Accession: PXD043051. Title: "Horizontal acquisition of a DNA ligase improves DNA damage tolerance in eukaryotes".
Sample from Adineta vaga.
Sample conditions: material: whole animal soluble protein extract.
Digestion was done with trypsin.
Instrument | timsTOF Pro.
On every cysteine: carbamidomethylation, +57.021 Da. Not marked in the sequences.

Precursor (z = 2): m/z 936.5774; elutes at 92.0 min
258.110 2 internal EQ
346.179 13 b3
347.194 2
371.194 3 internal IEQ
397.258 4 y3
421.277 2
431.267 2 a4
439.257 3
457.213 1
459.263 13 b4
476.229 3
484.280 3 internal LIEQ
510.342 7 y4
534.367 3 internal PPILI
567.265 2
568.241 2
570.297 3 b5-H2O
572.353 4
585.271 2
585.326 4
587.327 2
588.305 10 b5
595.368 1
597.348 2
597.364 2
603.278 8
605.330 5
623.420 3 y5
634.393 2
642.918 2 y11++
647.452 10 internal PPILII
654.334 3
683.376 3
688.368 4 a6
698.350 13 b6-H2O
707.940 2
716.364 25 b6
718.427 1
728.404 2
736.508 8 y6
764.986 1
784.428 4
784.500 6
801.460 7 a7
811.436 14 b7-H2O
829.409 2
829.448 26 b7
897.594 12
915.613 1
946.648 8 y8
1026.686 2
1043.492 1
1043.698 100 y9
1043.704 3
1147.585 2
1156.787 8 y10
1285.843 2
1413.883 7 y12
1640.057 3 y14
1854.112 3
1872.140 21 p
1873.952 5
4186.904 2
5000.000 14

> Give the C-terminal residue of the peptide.
Lysine [K].

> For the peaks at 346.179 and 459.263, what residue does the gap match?
Taking the difference yields 113.084, in agreement with leucine or isoleucine (L/I), residue mass 113.084.

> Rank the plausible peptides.
TMLIEQLPPILIIHLK (very high, 99%)